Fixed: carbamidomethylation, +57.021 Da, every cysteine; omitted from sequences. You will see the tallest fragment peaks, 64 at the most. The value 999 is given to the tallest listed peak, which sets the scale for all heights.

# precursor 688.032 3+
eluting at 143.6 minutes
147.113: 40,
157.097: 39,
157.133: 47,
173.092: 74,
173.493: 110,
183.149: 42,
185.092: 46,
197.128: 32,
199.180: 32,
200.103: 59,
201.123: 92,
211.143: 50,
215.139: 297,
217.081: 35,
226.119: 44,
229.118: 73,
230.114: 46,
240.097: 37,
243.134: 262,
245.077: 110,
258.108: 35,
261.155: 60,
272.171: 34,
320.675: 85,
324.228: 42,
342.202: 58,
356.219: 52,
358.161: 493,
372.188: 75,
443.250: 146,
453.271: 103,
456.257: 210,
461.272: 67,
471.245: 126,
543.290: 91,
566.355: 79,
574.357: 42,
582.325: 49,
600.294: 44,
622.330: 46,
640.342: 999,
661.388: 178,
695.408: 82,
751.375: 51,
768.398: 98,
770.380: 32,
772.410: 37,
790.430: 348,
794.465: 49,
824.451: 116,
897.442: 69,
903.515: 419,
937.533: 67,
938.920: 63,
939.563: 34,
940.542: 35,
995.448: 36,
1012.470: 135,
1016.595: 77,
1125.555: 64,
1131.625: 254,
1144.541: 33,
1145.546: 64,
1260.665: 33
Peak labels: 173.092 [b2+]; 226.119 [b3-H2O+]; 272.171 [y2+]; 320.675 [y6++]; 324.228 [PII internal]; 342.202 [ILD internal]; 356.219 [IIE internal]; 372.188 [b4+]; 453.271 [PIIE internal]; 456.257 [y4+]; 543.290 [y5+]; 566.355 [PIIEI internal]; 582.325 [b6+]; 622.330 [y6-H2O+]; 640.342 [y6+]; 695.408 [b7+]; 751.375 [y7-NH3+]; 768.398 [y7+]; 824.451 [b8+]; 897.442 [y8+]; 937.533 [b9+]; 995.448 [y9-NH3+]; 1012.470 [y9+]; 1125.555 [y10+]
Candidates, best first:
- ATAQPIIEILDEQPSPSPR (0.99)
Elemental formula: C90H148N24O31 | Matched intensity: 40% | Bond coverage: 13 of 18 | From protein: Sp110 nuclear body protein (Sp110, Q8BVK9) | Protein positions: 161-179 | Residues the ladder does not order: A1-T2, A3-Q4, P5-I6, P16-S17, P18-R19
Probably mixed in: LEDILESINSIK [z=2] - 147.113 [y1+]; 243.134 [b2+]; 358.161 [b3+]; 461.272 [y4+]; 471.245 [b4+]; 574.357 [y5+]; 661.388 [y6+]; 790.430 [y7+]; 903.515 [y8+]; 1016.595 [y9+]; 1131.625 [y10+]; 1260.665 [y11+]

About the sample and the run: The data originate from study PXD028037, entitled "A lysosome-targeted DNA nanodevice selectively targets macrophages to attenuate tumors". In terms of species, the sample is from Mus musculus. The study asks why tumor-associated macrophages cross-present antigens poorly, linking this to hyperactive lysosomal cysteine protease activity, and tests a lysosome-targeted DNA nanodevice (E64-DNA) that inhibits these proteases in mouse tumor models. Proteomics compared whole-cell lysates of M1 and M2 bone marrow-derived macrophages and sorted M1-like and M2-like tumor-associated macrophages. The digesting enzyme was trypsin. Spectra were recorded on Orbitrap Fusion Lumos using HCD fragmentation.